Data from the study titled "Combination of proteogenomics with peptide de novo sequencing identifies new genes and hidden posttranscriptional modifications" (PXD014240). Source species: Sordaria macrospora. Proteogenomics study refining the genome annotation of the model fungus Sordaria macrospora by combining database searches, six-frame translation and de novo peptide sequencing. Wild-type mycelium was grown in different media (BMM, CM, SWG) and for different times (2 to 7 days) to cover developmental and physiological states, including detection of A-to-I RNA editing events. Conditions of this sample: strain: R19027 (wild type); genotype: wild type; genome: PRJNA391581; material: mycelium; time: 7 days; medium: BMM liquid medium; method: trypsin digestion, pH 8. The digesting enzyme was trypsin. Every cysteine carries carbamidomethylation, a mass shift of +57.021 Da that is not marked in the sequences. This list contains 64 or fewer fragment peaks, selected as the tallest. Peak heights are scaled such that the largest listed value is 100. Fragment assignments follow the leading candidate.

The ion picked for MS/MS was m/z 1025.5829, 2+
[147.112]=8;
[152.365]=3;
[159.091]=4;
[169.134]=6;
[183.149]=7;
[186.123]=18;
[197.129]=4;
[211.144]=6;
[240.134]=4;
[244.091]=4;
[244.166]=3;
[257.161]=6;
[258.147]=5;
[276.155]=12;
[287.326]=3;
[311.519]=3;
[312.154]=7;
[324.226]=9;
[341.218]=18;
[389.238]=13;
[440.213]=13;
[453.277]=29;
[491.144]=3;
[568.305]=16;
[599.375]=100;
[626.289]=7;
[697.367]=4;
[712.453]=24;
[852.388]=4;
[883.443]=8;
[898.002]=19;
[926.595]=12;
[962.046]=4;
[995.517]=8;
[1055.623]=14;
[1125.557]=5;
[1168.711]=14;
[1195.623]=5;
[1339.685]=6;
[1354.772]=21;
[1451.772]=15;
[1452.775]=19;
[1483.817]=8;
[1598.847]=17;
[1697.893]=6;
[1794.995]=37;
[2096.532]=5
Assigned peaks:
mz,ion
147.112,y1
276.155,y2
389.238,y3
599.375,y5
712.453,y6
926.595,y8
1055.623,y9
1168.711,y10
1354.772,y11
257.161,b3
453.277,b5
568.305,b6
995.517,b9
1451.772,b13
258.147,y2-H2O
240.134,b3-NH3
169.134,int. PV-CO
183.149,int. LP-CO
186.123,int. GK
197.129,int. PV
211.144,int. LP
244.091,int. DQ
312.154,int. PVD
324.226,int. LLP
440.213,int. PVDQ
626.289,int. PVDQW
159.091,imm(W)
1452.775,b13 isotope
Call: AGKPVDQWIETLLPLLEK
Chance of being right: 99%
Modifications: none; Molecular formula: C96H156N22O27; Mass error: +0.1 ppm; Share of listed intensity explained: 72%; From protein: 6-phosphogluconate dehydrogenase, decarboxylating (SMACR_02832, A0A8S9A005); Location: 79-96; Protein's organism: Sordaria macrospora